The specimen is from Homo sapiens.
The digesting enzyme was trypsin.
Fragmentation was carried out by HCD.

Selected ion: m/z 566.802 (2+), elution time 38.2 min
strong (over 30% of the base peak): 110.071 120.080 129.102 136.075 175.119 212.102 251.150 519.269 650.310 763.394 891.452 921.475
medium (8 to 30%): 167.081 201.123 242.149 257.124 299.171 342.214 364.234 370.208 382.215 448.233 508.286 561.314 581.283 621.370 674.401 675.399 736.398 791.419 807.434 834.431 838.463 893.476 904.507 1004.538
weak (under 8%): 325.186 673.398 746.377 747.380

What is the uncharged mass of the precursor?
Applying (m/z − 1.00728) × 2 yields 1131.589 Da.

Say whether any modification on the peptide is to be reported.
Yes. Mods: carbamidomethylation on C9.

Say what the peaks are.
175.119 = y1 +R, 448.233 = y3 +C(+57.02)L, 519.269 = y4 +A, 650.310 = y5 +M, 763.394 = y6 +L, 834.431 = y7 +A, 891.452 = y8 +G, 1004.538 = y9 +L, 242.149 = b3 +GAL, 299.171 = b4 +G, 370.208 = b5 +A, 342.214 = a5

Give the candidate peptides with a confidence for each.
GALGALMAC(+57.02)LR (99%)

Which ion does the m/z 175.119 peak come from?
m/z 175.119 corresponds to y1, i.e. the last residue (R), charge 1+.

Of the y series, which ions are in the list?
y1, y3, y4, y5, y6, y7, y8 and y9.

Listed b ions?
b3, b4 and b5.